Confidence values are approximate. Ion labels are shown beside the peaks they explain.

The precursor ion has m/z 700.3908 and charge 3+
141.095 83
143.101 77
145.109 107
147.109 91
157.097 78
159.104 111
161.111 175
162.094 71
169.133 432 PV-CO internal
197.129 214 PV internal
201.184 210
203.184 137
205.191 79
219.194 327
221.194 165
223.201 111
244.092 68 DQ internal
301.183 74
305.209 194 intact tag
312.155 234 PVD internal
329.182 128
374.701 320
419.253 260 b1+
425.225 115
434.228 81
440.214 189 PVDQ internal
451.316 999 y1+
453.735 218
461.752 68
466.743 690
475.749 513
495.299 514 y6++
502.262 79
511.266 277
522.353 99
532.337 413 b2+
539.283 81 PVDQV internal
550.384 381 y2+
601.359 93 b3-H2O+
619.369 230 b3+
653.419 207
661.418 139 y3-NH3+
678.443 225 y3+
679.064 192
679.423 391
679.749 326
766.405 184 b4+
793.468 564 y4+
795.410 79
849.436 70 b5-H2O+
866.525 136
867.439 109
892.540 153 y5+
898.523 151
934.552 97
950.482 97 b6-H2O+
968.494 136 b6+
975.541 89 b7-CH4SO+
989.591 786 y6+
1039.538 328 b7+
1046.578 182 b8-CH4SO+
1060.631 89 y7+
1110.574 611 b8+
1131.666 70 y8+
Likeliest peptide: [iTRAQ8plex]-NISM[Oxidation]TTAAPVDQVK[iTRAQ8plex]
Chance of being right: 99%
Could also be: none in contention
Theoretical neutral mass: 2098.1554 Da | Matched intensity: 57% | Cleavages seen: 12 of 13 | Organism: Phaeodactylum tricornutum | Neutral mass: 2098.151 Da | Residues the ladder does not order: none

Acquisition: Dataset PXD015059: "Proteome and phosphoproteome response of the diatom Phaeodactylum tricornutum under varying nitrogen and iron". The analysed material came from Phaeodactylum tricornutum. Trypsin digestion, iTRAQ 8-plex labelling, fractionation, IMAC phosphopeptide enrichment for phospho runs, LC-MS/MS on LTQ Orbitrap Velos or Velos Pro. Recorded for this sample: material: cells. Protein cleavage by trypsin. The data come from LTQ Orbitrap Velos.